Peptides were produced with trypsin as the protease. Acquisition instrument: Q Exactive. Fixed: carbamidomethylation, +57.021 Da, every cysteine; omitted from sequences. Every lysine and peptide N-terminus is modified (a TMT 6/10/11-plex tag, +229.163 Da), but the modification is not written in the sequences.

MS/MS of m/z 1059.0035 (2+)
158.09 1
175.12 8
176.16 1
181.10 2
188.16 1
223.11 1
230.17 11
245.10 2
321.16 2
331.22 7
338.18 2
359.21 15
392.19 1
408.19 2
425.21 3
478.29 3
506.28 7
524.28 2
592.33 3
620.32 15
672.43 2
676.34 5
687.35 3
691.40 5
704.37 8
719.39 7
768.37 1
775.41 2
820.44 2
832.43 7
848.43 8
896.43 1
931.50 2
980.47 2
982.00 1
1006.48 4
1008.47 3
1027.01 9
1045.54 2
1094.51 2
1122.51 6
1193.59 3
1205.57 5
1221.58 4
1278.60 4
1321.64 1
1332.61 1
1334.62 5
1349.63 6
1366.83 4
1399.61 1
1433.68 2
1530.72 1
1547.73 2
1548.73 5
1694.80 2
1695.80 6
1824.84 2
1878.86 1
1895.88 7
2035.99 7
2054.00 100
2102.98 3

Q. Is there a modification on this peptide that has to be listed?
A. Yes - oxidation on M12.

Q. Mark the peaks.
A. 175.12: y1 +R, 338.18: y2 +Y, 425.21: y3 +S, 524.28: y4 +V, 768.37: y6 +PM[Oxidation], 896.43: y8 +GA, 359.21: b1 +E, 506.28: b2 +F, 620.32: b3 +N, 719.39: b4 +V, 848.43: b5 +E, 1008.47: b6 +C, 1122.51: b7 +N, 1221.58: b8 +V, 1278.60: b9 +G, 1349.63: b10 +A, 158.09: y1-NH3, 321.16: y2-NH3, 408.19: y3-NH3, 704.37: y6-CH4SO, 775.41: y7-CH4SO, 832.43: y8-CH4SO, 931.50: y9-CH4SO, 1045.54: y10-CH4SO, 1205.57: y11-CH4SO, 1334.62: y12-CH4SO, 1433.68: y13-CH4SO, 1547.73: y14-CH4SO, 1694.80: y15-CH4SO, 1332.61: b10-NH3, 331.22: a1, 478.29: a2, 592.33: a3, 691.40: a4, 820.44: a5, 980.47: a6, 1094.51: a7, 1193.59: a8, 1321.64: a10, 1027.01: parent-CH4SO++, 230.17: whole tag

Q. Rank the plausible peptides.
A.
1. EFNVECNVGAPM[Oxidation]VSYR	99%